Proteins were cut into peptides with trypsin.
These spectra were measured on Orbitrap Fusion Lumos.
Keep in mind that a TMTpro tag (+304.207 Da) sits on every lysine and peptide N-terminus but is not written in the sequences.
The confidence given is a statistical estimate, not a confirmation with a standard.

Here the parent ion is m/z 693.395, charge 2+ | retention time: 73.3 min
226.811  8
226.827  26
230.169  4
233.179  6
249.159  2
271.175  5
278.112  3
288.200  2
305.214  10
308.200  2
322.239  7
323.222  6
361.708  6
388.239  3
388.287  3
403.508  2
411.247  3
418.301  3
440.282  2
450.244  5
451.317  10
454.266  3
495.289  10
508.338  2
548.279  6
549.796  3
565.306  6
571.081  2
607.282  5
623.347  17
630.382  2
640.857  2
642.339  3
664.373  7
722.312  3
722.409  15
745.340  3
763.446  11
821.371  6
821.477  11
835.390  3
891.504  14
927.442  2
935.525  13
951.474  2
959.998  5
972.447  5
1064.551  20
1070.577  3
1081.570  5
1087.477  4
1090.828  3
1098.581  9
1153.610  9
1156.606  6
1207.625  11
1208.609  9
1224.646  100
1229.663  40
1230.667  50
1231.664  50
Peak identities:
* 271.175 = y2-NH3
* 288.200 = y2
* 305.214 = tag ion
* 495.289 = b1
* 548.279 = y4-NH3
* 565.306 = y4
* 623.347 = b2
* 664.373 = y5
* 722.409 = b3
* 763.446 = y6
* 821.477 = b4
* 891.504 = y7
* 935.525 = b5
* 1081.570 = b6-NH3
* 1098.581 = b6
Candidate: W(kyn)QVVNYIR (90%)
PTMs: oxidation to kynurenine on W1
Formula: C58[13C]7H101N15[15N]2O16
Backbone bonds with an ion: 6 of 7
Protein: Cytochrome c domain-containing protein (Bd1611, Q6MML6)
Species: Bdellovibrio bacteriovorus
Order taken from the database: I7-R8